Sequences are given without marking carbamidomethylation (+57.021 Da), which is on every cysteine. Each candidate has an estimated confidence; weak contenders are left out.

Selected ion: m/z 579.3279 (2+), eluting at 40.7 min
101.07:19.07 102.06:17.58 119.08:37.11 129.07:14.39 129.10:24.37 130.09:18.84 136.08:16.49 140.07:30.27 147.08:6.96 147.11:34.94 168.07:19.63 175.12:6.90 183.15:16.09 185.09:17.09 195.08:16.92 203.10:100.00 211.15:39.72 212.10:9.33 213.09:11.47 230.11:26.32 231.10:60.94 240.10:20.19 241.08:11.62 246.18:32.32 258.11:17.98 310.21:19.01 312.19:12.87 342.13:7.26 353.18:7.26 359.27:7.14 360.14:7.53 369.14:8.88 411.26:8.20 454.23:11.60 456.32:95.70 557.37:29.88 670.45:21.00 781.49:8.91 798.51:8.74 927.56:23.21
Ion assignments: 147.11 is y1 +K, 246.18 is y2 +V, 359.27 is y3 +L, 456.32 is y4 +P, 557.37 is y5 +T, 670.45 is y6 +L, 798.51 is y7 +Q, 927.56 is y8 +E, 231.10 is b2 +TQ(deam), 360.14 is b3 +E, 129.10 is y1-H2O, 130.09 is y1-NH3, 781.49 is y7-NH3, 213.09 is b2-H2O, 342.13 is b3-H2O, 203.10 is a2, 183.15 is internal PL-CO, 211.15 is internal PL, 230.11 is internal EQ-CO, 240.10 is internal EQ-H2O, 258.11 is internal EQ, 310.21 is internal PLV, 312.19 is internal LTP, 411.26 is internal TPLV, 101.07 is Imm-Q, 102.06 is Imm-E
Putative peptide: TQ(deam)EQLTPLVK
Estimated confidence: 0.99
Other contenders: none close
Modifications: deamidation on Q2
Monoisotopic mass: 1156.6340 Da
Mass error: +6.3 ppm
Intensity explained: 76%
Backbone bonds with an ion: 8 of 9
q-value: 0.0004
Organism: Equus caballus
Measured neutral mass: 1156.641 Da
Order not shown by the fragments: T1-Q2

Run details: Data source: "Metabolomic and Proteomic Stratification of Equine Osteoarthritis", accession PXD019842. The specimen is from Equus caballus. Sample conditions: material: synovial fluid; extract: ProteoMiner depleted. Digestion: trypsin. Instrument | Q Exactive.